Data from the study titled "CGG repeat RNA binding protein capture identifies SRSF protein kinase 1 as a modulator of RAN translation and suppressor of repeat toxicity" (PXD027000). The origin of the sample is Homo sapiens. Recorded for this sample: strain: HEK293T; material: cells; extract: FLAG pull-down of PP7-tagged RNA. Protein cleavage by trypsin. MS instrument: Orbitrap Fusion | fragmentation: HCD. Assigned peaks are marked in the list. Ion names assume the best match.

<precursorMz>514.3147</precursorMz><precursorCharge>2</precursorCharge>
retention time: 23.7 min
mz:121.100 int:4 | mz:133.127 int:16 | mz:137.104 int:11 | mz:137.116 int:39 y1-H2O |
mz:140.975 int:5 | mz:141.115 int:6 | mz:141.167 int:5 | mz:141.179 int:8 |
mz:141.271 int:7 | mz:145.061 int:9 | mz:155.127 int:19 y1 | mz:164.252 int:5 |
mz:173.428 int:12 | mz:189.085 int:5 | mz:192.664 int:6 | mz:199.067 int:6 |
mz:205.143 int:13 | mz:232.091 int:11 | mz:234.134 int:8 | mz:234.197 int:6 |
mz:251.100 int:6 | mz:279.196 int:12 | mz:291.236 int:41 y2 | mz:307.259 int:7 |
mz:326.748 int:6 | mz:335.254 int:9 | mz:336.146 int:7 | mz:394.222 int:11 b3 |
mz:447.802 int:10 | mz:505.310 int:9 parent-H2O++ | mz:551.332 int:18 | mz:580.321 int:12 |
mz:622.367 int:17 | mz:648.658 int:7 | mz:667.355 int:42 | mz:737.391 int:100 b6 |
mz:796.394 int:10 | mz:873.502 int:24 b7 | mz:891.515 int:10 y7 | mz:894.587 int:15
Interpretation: K(+8)EQELTK(+8)K(+8)
Match probability: 85%
PTMs: a heavy SILAC label on K1, a heavy SILAC label on K7 and a heavy SILAC label on K8; Monoisotopic mass: 1026.6136 Da; Backbone bonds with an ion: 4 of 7; Protein match: Golgin subfamily A member 4 (GOLGA4, Q13439); Species: Homo sapiens; Measured neutral mass: 1026.615 Da; Order taken from the database: E2-Q3, E4-T6